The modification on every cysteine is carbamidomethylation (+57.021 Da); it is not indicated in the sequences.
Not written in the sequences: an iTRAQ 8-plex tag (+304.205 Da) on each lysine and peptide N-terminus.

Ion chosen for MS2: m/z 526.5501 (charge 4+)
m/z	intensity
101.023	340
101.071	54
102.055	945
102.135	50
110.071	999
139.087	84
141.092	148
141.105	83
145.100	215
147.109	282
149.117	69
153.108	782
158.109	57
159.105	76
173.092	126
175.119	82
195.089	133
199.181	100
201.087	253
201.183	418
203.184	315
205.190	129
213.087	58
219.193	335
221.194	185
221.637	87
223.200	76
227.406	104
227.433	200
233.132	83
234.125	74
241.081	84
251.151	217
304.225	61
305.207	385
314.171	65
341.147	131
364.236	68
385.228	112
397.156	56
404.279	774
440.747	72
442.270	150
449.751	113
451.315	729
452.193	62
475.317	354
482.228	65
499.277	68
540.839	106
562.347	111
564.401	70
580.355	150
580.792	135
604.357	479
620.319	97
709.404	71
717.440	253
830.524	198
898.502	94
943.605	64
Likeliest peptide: VAELILHGQEEEK - 99%
Modified residues: only the fixed ones
Molecular formula: C79[13C]14H155N23[15N]2O29
Matched intensity: 44%
Residues whose order the peaks leave open: G8-E10
Matched peaks: 451.315 y1, 580.355 y2, 709.404 y3, 580.792 y7++, 404.279 b1, 475.317 b2, 604.357 b3, 717.440 b4, 830.524 b5, 943.605 b6, 540.839 b7++, 562.347 y2-H2O, 314.171 int AEL, 101.071 imm. Q, 102.055 imm. E, 110.071 imm. H

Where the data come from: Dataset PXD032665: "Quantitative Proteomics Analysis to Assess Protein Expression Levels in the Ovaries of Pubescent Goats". Organism of origin: Capra hircus. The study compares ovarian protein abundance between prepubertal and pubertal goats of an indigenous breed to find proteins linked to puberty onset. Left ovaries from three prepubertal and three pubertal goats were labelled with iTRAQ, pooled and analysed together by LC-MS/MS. Sample conditions: strain: Anhui white goat; material: ovary; itraq mix: prepubertal and pubertal ovaries. Digested with trypsin. The mass spectrometer used for acquisition was Q Exactive HF.